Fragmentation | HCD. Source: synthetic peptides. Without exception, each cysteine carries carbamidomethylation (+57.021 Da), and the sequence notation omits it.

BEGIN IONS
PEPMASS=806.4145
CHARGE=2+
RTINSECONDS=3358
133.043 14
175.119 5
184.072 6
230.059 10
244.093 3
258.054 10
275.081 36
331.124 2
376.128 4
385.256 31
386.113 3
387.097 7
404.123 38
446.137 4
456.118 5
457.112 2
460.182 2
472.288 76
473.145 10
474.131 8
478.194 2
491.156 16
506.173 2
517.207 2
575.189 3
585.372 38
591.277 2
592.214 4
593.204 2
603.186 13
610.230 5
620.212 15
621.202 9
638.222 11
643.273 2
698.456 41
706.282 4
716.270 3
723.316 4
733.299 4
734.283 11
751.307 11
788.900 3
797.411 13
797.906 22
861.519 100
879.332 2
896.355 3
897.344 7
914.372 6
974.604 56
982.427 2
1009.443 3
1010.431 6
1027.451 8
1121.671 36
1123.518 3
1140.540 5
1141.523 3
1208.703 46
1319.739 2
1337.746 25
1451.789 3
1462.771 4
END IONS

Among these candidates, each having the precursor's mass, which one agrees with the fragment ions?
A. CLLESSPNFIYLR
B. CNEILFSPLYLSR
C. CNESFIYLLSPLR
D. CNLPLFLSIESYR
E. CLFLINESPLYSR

Which one? C, CNESFIYLLSPLR. Count the b and y ions that match: 2 for A, 7 for B, 19 for C, 4 for D and 2 for E.

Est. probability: 0.99
Identified fragments: 175.119 -> y1 +R, 385.256 -> y3 +PL, 472.288 -> y4 +S, 585.372 -> y5 +L, 698.456 -> y6 +L, 861.519 -> y7 +Y, 974.604 -> y8 +I, 1121.671 -> y9 +F, 1208.703 -> y10 +S, 1337.746 -> y11 +E, 1451.789 -> y12 +N, 275.081 -> b2 +CN, 404.123 -> b3 +E, 491.156 -> b4 +S, 638.222 -> b5 +F, 751.307 -> b6 +I, 914.372 -> b7 +Y, 1027.451 -> b8 +L, 1140.540 -> b9 +L, 1319.739 -> y11-H2O, 258.054 -> b2-NH3, 386.113 -> b3-H2O, 387.097 -> b3-NH3, 473.145 -> b4-H2O, 474.131 -> b4-NH3, 620.212 -> b5-H2O, 621.202 -> b5-NH3, 733.299 -> b6-H2O, 734.283 -> b6-NH3, 896.355 -> b7-H2O, 897.344 -> b7-NH3, 1009.443 -> b8-H2O, 1010.431 -> b8-NH3, 1123.518 -> b9-NH3, 133.043 -> a1, 376.128 -> a3, 610.230 -> a5, 723.316 -> a6, 797.411 -> p-H2O++, 797.906 -> p-NH3++, 244.093 -> internal-NE, 331.124 -> internal-NES, 478.194 -> internal-NESF